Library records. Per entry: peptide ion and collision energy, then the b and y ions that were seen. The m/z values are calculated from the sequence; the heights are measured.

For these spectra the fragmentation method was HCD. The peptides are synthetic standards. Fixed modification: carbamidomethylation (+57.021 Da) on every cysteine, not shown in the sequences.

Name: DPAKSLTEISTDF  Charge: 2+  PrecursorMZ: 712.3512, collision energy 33
m/z 166.086 (I 829) = y1; m/z 213.087 (I 200) = b2; m/z 281.113 (I 999) = y2; m/z 284.124 (I 230) = b3; m/z 382.161 (I 130) = y3
m/z 412.219 (I 160) = b4; m/z 421.716 (I 180) = b8²⁺; m/z 469.193 (I 100) = y4; m/z 478.258 (I 60) = b9²⁺; m/z 499.251 (I 140) = b5
m/z 521.774 (I 80) = b10²⁺; m/z 572.298 (I 30) = b11²⁺; m/z 582.277 (I 40) = y5; m/z 612.335 (I 190) = b6; m/z 711.320 (I 30) = y6
m/z 713.383 (I 150) = b7; m/z 842.425 (I 749) = b8; m/z 955.509 (I 240) = b9; m/z 1042.542 (I 50) = b10; m/z 1143.589 (I 30) = b11
m/z 1258.616 (I 30) = b12

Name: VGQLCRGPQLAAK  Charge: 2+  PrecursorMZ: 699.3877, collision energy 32
m/z 147.113 (I 809) = y1; m/z 157.097 (I 60) = b2; m/z 218.150 (I 999) = y2; m/z 285.156 (I 509) = b3; m/z 289.187 (I 679) = y3
m/z 386.200 (I 70) = b7²⁺; m/z 398.240 (I 70) = b4; m/z 402.271 (I 270) = y4; m/z 434.727 (I 70) = b8²⁺; m/z 498.756 (I 799) = b9²⁺
m/z 555.298 (I 430) = b10²⁺; m/z 590.816 (I 210) = b11²⁺; m/z 621.343 (I 100) = y11²⁺; m/z 626.335 (I 160) = b12²⁺; m/z 649.854 (I 519) = y12²⁺
m/z 684.404 (I 130) = y7; m/z 714.372 (I 200) = b6; m/z 771.393 (I 170) = b7; m/z 996.504 (I 450) = b9; m/z 1000.536 (I 310) = y9
m/z 1109.588 (I 420) = b10; m/z 1113.620 (I 220) = y10; m/z 1180.625 (I 689) = b11; m/z 1251.663 (I 500) = b12

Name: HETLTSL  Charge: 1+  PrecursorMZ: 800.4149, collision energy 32
m/z 219.134 (I 30) = y2; m/z 267.109 (I 999) = b2; m/z 320.182 (I 40) = y3; m/z 368.156 (I 400) = b3; m/z 481.241 (I 180) = b4
m/z 534.313 (I 20) = y5; m/z 582.288 (I 160) = b5; m/z 669.320 (I 70) = b6

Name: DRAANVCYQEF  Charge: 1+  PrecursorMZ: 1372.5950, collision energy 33
m/z 166.086 (I 50) = y1; m/z 272.135 (I 120) = b2; m/z 414.210 (I 70) = b4; m/z 423.187 (I 60) = y3; m/z 528.253 (I 110) = b5
m/z 586.251 (I 30) = y4; m/z 627.321 (I 70) = b6; m/z 746.281 (I 70) = y5; m/z 787.352 (I 60) = b7; m/z 950.415 (I 60) = b8
m/z 1078.474 (I 70) = b9; m/z 1207.516 (I 230) = b10; m/z 1257.568 (I 999) = y10

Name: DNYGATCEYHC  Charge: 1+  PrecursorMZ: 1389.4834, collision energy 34
m/z 179.048 (I 120) = y1; m/z 230.077 (I 100) = b2; m/z 316.107 (I 999) = y2; m/z 393.140 (I 50) = b3; m/z 450.162 (I 110) = b4
m/z 479.171 (I 360) = y3; m/z 521.199 (I 100) = b5; m/z 608.213 (I 160) = y4; m/z 622.247 (I 80) = b6; m/z 768.244 (I 220) = y5
m/z 782.277 (I 20) = b7; m/z 869.292 (I 210) = y6; m/z 911.320 (I 80) = b8; m/z 940.329 (I 60) = y7; m/z 997.350 (I 130) = y8
m/z 1074.383 (I 40) = b9; m/z 1160.414 (I 80) = y9; m/z 1211.442 (I 90) = b10; m/z 1274.457 (I 60) = y10

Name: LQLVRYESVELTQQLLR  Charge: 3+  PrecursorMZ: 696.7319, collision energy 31
m/z 175.119 (I 250) = y1; m/z 242.150 (I 490) = b2; m/z 288.203 (I 210) = y2; m/z 329.206 (I 60) = y5²⁺; m/z 355.234 (I 100) = b3
m/z 379.730 (I 80) = y6²⁺; m/z 401.287 (I 180) = y3; m/z 436.272 (I 30) = y7²⁺; m/z 495.274 (I 100) = b8²⁺; m/z 529.346 (I 310) = y4
m/z 544.809 (I 20) = b9²⁺; m/z 609.330 (I 130) = b10²⁺; m/z 610.404 (I 20) = b5; m/z 657.404 (I 460) = y5; m/z 665.872 (I 20) = b11²⁺
m/z 716.396 (I 70) = b12²⁺; m/z 758.452 (I 889) = y6; m/z 817.947 (I 60) = y13²⁺; m/z 867.481 (I 230) = y14²⁺; m/z 871.536 (I 430) = y7
m/z 902.509 (I 160) = b7; m/z 924.023 (I 999) = y15²⁺; m/z 988.052 (I 130) = y16²⁺; m/z 989.541 (I 270) = b8; m/z 1000.579 (I 430) = y8
m/z 1088.610 (I 280) = b9; m/z 1099.647 (I 50) = y9; m/z 1186.679 (I 50) = y10; m/z 1217.652 (I 370) = b10; m/z 1330.737 (I 90) = b11
m/z 1431.784 (I 20) = b12

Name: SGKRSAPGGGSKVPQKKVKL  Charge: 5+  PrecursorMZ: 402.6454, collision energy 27
m/z 132.102 (I 110) = y1; m/z 145.061 (I 60) = b2; m/z 215.132 (I 40) = b4²⁺; m/z 244.184 (I 30) = y4²⁺; m/z 260.197 (I 120) = y2
m/z 280.860 (I 30) = y7³⁺; m/z 294.167 (I 200) = b6²⁺; m/z 313.883 (I 20) = y8³⁺; m/z 342.693 (I 70) = b7²⁺; m/z 356.581 (I 20) = y9³⁺
m/z 357.528 (I 30) = b12³⁺; m/z 359.265 (I 90) = y3; m/z 371.204 (I 80) = b8²⁺; m/z 385.592 (I 30) = y10³⁺; m/z 390.551 (I 320) = b13³⁺
m/z 399.714 (I 160) = b9²⁺; m/z 404.599 (I 50) = y11³⁺; m/z 420.787 (I 999) = y7²⁺; m/z 422.902 (I 90) = b14³⁺; m/z 423.606 (I 30) = y12³⁺
m/z 428.225 (I 170) = b10²⁺; m/z 429.257 (I 50) = b4; m/z 442.614 (I 50) = y13³⁺; m/z 465.588 (I 30) = b15³⁺; m/z 470.321 (I 110) = y8²⁺
m/z 471.741 (I 210) = b11²⁺; m/z 474.965 (I 390) = y14³⁺; m/z 487.360 (I 170) = y4; m/z 508.286 (I 30) = b16³⁺; m/z 516.289 (I 30) = b5
m/z 534.369 (I 30) = y9²⁺; m/z 535.789 (I 370) = b12²⁺; m/z 577.885 (I 20) = y10²⁺; m/z 584.008 (I 40) = b18³⁺; m/z 585.323 (I 140) = b13²⁺
m/z 587.326 (I 230) = b6; m/z 606.395 (I 20) = y11²⁺; m/z 615.455 (I 130) = y5; m/z 634.906 (I 30) = y12²⁺; m/z 663.417 (I 120) = y13²⁺
m/z 711.943 (I 20) = y14²⁺; m/z 743.514 (I 30) = y6; m/z 798.422 (I 20) = b9; m/z 840.567 (I 90) = y7; m/z 855.443 (I 70) = b10
m/z 942.475 (I 60) = b11